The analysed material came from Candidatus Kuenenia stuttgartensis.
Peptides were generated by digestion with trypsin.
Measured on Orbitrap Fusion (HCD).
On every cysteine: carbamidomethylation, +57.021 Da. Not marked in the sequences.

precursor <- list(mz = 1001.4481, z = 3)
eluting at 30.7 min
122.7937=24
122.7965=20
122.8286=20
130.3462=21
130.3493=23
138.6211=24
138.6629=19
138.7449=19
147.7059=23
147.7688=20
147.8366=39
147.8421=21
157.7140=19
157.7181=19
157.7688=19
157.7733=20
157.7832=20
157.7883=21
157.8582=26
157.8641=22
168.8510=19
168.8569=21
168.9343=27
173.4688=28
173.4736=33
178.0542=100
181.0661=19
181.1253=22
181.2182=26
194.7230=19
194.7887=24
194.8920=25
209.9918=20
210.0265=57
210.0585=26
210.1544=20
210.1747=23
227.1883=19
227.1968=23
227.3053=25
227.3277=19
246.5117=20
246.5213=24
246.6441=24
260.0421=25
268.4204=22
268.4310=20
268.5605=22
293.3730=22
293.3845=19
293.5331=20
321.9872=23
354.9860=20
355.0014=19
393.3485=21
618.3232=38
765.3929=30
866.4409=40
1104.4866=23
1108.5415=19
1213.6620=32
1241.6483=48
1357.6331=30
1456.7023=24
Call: VGDDLEFDNVLVCSDESGNATFGSAANAK
Est. probability: 60%
Precursor neutral mass: 3001.322 Da
Peak labels:
618.3232  y(7)
765.3929  y(8)
866.4409  y(9)
1108.5415  y(12)
1104.4866  b(10)